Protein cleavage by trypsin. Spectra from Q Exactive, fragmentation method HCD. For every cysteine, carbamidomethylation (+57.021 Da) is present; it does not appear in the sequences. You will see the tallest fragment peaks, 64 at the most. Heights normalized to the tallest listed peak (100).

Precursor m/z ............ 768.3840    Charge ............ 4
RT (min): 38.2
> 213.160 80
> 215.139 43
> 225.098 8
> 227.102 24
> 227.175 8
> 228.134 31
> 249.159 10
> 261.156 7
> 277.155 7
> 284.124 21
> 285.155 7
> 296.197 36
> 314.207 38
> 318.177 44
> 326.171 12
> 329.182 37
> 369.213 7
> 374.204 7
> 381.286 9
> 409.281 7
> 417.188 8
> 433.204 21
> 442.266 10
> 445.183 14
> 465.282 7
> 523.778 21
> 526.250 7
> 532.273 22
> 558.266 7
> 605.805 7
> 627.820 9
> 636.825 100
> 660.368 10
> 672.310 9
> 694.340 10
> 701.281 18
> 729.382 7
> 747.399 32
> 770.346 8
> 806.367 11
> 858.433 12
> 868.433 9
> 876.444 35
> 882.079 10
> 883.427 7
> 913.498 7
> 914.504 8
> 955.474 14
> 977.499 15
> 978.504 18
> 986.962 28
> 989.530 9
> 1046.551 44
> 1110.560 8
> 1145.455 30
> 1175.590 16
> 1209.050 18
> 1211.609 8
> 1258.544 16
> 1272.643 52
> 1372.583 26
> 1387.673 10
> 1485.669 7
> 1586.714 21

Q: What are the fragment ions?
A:
- y2, 261.156
- y3, 318.177
- y4, 433.204
- y5, 532.273
- y6, 660.368
- y7, 747.399
- y7(2+), 374.204
- y8, 876.444
- y9, 989.530
- y10, 1046.551
- y10(2+), 523.778
- y11, 1175.590
- y12, 1272.643
- y12(2+), 636.825
- y13, 1387.673
- y13(2+), 694.340
- y18(2+), 986.962
- y22(2+), 1209.050
- y22(3+), 806.367
- y24(3+), 882.079
- b2, 213.160
- b3, 314.207
- y8-18, 858.433
- y12-18(2+), 627.820
- b3-18, 296.197
- b4-18, 409.281
- internal-LT, 215.139
- internal-SH, 225.098
- internal-PE, 227.102
- internal-LN, 228.134
- internal-PEG, 284.124
- internal-NLG, 285.155
- internal-PVE, 326.171
- internal-TLN, 329.182
- internal-LTLN, 442.266
- internal-GYSH, 445.183
- internal-PEGLE, 526.250
- internal-PVEMED, 701.281

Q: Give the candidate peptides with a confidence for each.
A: VLTLNLGYSHPVEMEDPEGLESKVDGNK
Reliability: 99%

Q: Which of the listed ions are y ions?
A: y2, y3, y4, y5, y6, y7, y8, y9, y10, y11, y12, y13, y18, y22 and y24.